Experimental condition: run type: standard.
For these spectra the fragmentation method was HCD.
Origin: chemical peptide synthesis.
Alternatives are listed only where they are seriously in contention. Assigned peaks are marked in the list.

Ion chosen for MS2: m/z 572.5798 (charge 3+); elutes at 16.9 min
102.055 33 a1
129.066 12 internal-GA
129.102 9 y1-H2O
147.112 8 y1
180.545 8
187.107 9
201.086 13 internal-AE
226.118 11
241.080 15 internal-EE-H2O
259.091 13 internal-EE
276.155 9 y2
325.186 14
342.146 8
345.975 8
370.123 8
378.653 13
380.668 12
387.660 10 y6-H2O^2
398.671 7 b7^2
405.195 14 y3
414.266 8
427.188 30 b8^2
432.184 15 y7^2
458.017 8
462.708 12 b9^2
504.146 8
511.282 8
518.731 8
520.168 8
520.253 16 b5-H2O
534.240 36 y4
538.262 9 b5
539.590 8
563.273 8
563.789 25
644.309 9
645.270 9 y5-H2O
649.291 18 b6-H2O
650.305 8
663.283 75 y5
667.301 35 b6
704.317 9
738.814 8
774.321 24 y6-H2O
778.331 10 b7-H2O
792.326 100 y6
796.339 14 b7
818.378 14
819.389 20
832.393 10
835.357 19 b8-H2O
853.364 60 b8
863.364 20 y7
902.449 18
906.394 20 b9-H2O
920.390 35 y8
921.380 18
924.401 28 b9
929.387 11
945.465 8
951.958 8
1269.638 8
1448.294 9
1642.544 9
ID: ELHSAEEGAEEEEEK [very strong]
Modified residues: none
Formula: C69H106N18O33
Theoretical neutral mass: 1714.7170 Da
Share of listed intensity explained: 68%
Precursor neutral mass: 1714.718 Da
Residues the ladder does not order: E1-A5